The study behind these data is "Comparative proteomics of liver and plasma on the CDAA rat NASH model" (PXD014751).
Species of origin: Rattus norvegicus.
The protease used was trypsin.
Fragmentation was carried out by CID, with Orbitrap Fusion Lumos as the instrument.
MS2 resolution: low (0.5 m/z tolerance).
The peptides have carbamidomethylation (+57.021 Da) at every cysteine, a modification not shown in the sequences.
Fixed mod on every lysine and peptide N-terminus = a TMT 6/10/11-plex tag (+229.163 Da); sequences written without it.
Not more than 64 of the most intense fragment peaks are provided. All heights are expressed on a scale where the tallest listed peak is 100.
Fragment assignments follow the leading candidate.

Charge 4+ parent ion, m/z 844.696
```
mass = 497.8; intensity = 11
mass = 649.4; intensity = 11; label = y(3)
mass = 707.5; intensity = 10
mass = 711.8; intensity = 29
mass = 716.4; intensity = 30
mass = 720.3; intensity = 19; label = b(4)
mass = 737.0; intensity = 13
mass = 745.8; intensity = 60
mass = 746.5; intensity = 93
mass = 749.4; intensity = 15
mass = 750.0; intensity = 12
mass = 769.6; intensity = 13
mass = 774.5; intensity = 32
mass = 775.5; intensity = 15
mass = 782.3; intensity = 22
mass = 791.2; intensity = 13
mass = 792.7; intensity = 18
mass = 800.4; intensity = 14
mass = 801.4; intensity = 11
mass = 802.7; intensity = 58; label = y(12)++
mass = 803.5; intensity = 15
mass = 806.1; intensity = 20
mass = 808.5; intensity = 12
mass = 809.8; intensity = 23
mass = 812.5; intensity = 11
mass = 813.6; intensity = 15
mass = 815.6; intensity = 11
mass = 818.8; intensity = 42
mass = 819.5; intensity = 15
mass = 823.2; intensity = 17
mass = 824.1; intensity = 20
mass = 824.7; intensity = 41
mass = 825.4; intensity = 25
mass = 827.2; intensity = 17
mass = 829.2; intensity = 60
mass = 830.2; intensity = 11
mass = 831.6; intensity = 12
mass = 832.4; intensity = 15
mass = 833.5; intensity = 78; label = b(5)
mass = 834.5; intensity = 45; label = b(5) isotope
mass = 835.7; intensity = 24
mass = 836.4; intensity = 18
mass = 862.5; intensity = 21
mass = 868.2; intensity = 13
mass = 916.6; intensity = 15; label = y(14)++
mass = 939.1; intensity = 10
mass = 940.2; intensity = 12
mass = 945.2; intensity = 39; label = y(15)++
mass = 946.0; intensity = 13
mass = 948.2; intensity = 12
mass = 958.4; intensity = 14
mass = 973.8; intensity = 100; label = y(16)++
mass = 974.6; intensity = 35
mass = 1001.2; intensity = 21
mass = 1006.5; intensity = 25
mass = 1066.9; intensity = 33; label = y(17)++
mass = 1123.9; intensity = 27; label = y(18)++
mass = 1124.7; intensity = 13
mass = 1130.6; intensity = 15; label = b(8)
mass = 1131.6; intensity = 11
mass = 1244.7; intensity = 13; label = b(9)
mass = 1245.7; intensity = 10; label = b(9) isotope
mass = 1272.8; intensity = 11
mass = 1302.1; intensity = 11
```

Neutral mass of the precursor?
Multiplying (m/z − 1.00728) by 4 gives a neutral mass of 3374.755 Da.

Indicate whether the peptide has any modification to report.
Yes, modified as follows: oxidation on M1.

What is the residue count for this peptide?
Its length is 26 residues.

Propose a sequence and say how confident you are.
M[Oxidation]PFVIPSINWGGEVIPHAAAQEHSWK (99%)

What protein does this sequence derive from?
Bile acid-CoA:amino acid N-acyltransferase (Baat, Q63276), residues 377 to 402.

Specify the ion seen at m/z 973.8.
You are looking at y(16)++ at m/z 973.8, which corresponds to the last 16 residues (GGEVIPHAAAQEHSWK), charge 2+.

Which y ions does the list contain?
y3, y12, y14, y15, y16, y17 and y18.